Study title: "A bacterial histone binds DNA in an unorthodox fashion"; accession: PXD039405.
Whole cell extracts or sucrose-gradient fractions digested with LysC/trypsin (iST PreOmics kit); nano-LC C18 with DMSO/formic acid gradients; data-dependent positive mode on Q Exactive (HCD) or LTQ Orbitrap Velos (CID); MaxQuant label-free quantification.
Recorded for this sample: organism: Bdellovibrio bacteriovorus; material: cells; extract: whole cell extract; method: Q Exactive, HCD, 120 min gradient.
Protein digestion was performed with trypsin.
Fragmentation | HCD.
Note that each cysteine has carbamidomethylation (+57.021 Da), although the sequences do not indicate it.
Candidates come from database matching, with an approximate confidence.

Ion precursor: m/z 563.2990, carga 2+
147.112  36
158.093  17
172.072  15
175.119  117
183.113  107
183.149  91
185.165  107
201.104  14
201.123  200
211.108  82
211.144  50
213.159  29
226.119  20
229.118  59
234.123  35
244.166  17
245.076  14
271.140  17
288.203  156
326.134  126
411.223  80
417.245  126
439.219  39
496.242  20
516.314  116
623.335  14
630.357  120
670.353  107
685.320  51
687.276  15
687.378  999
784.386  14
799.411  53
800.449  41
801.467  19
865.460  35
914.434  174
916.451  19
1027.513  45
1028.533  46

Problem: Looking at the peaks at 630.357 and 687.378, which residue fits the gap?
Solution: For a gap of 57.021, the match is glycine (G), with residue mass 57.021.

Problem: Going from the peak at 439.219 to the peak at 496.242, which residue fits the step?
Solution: The interval measures 57.023 and matches glycine (G), residue mass 57.021.

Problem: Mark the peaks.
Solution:
ion	m/z
y1 +R	175.119
y2 +L	288.203
y3 +E	417.245
y4 +V	516.314
y5 +N	630.357
y6 +G	687.378
b2 +[-17.0265]-QV	211.108
b3 +D	326.134
b4 +I	439.219
b5 +G	496.242
y1-NH3	158.093
y6-NH3	670.353
a2	183.113
a4	411.223
internal GN	172.072
internal DI-CO	201.123
internal DI	229.118
internal GNV	271.140

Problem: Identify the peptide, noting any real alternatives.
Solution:
1. [-17.0265]-QVDIGNVELR [0.99]

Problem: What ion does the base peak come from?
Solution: The ion observed at m/z 687.378 is y6. It represents the last 6 residues (GNVELR), charge 1+.